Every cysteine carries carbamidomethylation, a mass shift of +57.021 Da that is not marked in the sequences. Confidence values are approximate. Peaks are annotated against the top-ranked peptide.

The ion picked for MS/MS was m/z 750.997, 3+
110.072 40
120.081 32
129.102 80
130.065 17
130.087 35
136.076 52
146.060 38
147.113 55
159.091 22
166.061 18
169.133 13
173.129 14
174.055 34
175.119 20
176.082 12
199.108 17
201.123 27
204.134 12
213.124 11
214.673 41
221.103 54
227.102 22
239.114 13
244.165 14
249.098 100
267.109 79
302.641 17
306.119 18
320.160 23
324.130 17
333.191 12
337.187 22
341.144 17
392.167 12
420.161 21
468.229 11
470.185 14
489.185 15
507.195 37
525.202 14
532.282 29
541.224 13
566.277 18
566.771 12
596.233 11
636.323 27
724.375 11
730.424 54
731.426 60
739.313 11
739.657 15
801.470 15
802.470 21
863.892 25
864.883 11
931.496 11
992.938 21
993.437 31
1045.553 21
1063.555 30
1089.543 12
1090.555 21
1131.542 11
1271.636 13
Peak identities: y1 +K = 147.113 | y2 +W(kyn) = 337.187 | y3 +M = 468.229 | y8 = 1131.542 | y8++ = 566.277 | y13++ = 863.892 | y16++ +GNS = 992.938 | b2 +EH = 267.109 | b3 +G = 324.130 | b5 +NS = 525.202 | y1-H2O = 129.102 | y1-NH3 = 130.087 | y2-NH3 = 320.160 | b2-H2O = 249.098 | b3-H2O = 306.119 | b4-H2O = 420.161 | b5-H2O = 507.195 | a2 = 239.114 | int. PGYYD = 596.233 | H immonium = 110.072 | Y immonium = 136.076 | W immonium = 159.091 | y16++ isotope = 993.437
Best candidate: EHGNSPGYYDGRYWTMW(kyn)K
ID confidence: 0.40
Lower-ranked matches: nothing close
Observed mass: 2249.969 Da

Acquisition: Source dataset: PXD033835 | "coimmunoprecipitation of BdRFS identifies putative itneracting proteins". organism=Brachypodium distachyon. Experimental condition: material: leaf; health: healthy; extract: co-immunoprecipitation eluate, in-gel trypsin digest. Peptides were produced with trypsin as the protease. Setup: Q Exactive HF, HCD.